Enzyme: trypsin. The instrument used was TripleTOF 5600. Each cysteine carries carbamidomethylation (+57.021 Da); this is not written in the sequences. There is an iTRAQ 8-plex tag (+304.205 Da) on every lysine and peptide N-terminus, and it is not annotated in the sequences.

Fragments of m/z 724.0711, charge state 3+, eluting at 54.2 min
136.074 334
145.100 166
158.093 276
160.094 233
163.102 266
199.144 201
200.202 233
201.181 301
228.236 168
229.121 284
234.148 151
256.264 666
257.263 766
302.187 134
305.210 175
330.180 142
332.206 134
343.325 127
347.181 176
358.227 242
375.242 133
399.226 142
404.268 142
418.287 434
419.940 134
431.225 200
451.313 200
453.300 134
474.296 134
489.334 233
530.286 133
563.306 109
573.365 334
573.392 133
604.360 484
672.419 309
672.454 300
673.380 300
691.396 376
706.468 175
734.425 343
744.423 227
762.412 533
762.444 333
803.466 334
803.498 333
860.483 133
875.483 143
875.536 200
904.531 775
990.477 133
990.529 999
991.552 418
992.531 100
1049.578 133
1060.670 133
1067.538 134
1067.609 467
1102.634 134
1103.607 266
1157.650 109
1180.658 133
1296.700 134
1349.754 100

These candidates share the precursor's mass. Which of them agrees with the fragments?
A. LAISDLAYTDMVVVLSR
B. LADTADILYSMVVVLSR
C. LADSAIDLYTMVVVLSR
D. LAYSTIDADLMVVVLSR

The answer is C.

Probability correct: 99%
Ions assigned:
| m/z | ion |
|---|---|
| 136.074 | Y immonium |
| 158.093 | y1-17 |
| 305.210 | cleaved tag |
| 375.242 | y3 |
| 474.296 | y4 |
| 489.334 | b2 |
| 573.365 | y5 |
| 604.360 | b3 |
| 673.380 | b4-18 |
| 691.396 | b4 |
| 744.423 | b5-18 |
| 762.444 | b5 |
| 803.466 | y7 |
| 904.531 | y8 |
| 990.529 | b7 |
| 1049.578 | y9-18 |
| 1067.609 | y9 |
| 1103.607 | b8 |
| 1180.658 | y10 |